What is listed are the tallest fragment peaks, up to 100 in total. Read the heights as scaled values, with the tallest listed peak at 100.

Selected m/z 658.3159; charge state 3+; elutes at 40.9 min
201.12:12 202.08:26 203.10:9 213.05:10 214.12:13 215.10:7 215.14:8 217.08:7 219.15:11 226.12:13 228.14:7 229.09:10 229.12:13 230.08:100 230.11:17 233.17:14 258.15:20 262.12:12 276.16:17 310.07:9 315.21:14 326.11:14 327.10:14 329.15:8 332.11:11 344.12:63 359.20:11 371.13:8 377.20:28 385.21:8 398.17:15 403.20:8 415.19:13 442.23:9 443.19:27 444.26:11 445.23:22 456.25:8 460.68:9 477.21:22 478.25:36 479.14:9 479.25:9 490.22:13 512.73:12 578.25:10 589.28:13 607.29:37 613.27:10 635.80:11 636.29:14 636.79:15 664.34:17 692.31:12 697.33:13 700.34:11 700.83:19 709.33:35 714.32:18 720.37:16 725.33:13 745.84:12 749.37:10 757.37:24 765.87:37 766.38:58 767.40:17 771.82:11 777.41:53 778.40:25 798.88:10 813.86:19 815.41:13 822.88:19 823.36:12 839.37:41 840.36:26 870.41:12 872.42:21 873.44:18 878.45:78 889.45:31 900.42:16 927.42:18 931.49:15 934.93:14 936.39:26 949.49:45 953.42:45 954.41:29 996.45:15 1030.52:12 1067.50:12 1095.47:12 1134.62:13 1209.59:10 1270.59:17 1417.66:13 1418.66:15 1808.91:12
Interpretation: none found
Measured neutral mass: 1971.926 Da

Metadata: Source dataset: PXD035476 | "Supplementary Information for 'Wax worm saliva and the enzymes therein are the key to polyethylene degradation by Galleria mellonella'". Species of origin: Galleria mellonella. Conditions of this sample: material: saliva; time: larva; medium: beeswax. Digestion was done with trypsin. Instrument used: Q Exactive HF.